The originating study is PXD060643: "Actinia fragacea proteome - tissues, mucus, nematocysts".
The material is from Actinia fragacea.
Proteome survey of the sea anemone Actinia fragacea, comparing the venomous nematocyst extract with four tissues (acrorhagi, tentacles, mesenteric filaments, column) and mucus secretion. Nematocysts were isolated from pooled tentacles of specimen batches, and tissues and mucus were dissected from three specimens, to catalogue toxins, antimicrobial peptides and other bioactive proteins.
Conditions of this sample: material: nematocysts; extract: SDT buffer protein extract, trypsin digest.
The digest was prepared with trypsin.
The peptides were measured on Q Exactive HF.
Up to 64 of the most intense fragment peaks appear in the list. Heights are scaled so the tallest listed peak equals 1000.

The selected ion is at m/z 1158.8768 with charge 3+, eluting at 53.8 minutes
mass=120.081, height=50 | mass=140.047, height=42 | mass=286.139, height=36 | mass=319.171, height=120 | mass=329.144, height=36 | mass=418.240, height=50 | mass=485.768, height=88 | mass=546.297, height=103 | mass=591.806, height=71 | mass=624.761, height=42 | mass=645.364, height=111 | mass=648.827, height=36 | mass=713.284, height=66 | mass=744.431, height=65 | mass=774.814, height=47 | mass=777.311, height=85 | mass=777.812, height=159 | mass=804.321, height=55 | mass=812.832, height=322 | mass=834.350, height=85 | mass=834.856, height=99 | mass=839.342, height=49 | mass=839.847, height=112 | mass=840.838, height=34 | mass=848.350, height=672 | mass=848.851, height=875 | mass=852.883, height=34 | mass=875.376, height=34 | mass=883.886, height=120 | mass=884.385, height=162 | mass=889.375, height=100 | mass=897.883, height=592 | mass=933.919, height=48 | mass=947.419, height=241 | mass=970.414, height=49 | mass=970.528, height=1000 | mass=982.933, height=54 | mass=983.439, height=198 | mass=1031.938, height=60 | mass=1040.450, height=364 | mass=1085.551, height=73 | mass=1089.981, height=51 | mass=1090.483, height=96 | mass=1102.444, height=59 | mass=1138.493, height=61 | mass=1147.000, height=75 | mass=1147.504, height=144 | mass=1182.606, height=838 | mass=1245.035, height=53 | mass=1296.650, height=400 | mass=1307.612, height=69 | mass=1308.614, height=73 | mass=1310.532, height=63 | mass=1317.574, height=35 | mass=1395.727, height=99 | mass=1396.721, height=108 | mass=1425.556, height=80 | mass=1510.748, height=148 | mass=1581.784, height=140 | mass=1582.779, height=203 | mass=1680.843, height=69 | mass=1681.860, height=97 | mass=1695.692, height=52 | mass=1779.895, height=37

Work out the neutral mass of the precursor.
Neutral mass = 3 × (m/z − 1.00728) = 3473.609 Da.

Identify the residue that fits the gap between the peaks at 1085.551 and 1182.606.
The interval measures 97.055 and matches proline (P), residue mass 97.053.

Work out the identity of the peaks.
y3 +GSR = 319.171; y4 +V = 418.240; y5 +Q = 546.297; y6 +V = 645.364; y7 +V = 744.431; y9 +PE = 970.528; y9^2+ = 485.768; y10 +D = 1085.551; y11 +P = 1182.606; y11^2+ = 591.806; y12 +N = 1296.650; y12^2+ = 648.827; y13 +V = 1395.727; y14 +D = 1510.748; y15 +A = 1581.784; y16 +V = 1680.843; b10 = 1102.444; b12 +AH = 1310.532; b13 +D = 1425.556; b13^2+ = 713.284; b14^2+ +Q = 777.311; b15^2+ +A = 812.832; b16 +A = 1695.692; b16^2+ = 848.350; b17^2+ +V = 897.883; b18^2+ +V = 947.419; b19^2+ +A = 982.933; b20^2+ +D = 1040.450; b21^2+ +V = 1089.981; b22^2+ +N = 1147.000; b15-NH3^2+ = 804.321; b16-H2O^2+ = 839.342; b17-NH3^2+ = 889.375; b20-NH3^2+ = 1031.938; b22-NH3^2+ = 1138.493; VAD internal = 286.139; DVN internal = 329.144; immonium F = 120.081; b14^2+ 13C = 777.812; b16^2+ 13C = 848.851; b21^2+ 13C = 1090.483; b22^2+ 13C = 1147.504; y13 13C = 1396.721; y15 13C = 1582.779; y16 13C = 1681.860

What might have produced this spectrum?
FNDGDTISHDAHDQAAVVADVNPDPEVVQVGSR
P(correct): 99%

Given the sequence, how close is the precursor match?
Since the calculated m/z is 1158.8767, the error works out to +0.1 ppm.

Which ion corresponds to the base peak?
The peak at m/z 970.528 comes from y9, that is, the last 9 residues (PEVVQVGSR), charge 1+.

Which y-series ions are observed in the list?
y3, y4, y5, y6, y7, y9, y10, y11, y12, y13, y14, y15 and y16.

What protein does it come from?
Uncharacterized protein LOC116303199 (LOC116303199, A0A6P8IQL5, Actinia tenebrosa), residues 81 to 113 (not unique: other genes encoding it, 1).